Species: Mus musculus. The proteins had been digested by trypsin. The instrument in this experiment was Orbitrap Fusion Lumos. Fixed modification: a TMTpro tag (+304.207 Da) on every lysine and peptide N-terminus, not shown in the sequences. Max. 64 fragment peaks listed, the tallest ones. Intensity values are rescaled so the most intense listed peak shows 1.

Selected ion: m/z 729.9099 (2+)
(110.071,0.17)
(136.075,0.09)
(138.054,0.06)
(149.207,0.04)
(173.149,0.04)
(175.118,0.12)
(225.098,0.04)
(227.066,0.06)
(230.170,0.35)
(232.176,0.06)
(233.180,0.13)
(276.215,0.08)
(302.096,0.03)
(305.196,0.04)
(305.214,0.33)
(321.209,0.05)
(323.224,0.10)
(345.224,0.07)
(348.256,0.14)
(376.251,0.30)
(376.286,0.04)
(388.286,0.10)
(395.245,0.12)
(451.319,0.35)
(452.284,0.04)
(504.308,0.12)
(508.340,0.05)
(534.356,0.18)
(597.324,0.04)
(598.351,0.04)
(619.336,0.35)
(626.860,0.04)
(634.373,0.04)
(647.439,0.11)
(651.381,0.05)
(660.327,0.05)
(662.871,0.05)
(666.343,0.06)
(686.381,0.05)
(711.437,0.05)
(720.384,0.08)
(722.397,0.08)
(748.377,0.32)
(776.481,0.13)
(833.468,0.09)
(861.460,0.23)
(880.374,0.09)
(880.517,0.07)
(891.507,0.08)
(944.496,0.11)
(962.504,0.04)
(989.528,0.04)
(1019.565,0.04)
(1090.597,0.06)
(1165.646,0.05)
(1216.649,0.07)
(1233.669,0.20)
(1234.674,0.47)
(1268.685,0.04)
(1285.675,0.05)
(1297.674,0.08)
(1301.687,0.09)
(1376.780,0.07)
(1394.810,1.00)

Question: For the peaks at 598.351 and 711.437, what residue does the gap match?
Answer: A difference of 113.086 is observed; it matches leucine or isoleucine (L/I), residue mass 113.084.

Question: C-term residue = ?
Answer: Residue: lysine (K).

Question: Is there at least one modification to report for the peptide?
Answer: Affirmative: oxidation on M6.

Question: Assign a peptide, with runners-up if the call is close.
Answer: {"AQDELM[Oxidation]K": "99%"}

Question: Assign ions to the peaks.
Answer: 305.214 [intact tag], 348.256 [a1], 376.251 [b1], 451.319 [y1], 504.308 [b2], 534.356 [y2-CH4SO], 598.351 [y2], 619.336 [b3], 647.439 [y3-CH4SO], 711.437 [y3], 720.384 [a4], 748.377 [b4], 776.481 [y4-CH4SO], 833.468 [a5], 861.460 [b5], 891.507 [y5-CH4SO], 944.496 [b6-CH4SO], 1019.565 [y6-CH4SO]

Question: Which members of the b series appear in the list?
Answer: b1, b2, b3, b4 and b5.

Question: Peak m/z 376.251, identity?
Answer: Peak at m/z 376.251, assigned b1: the first residue (A), charge 1+.

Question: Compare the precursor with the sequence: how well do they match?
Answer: Taking 729.9095 as the calculated m/z, the error equals +0.5 ppm.

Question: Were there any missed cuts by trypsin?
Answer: No site was missed.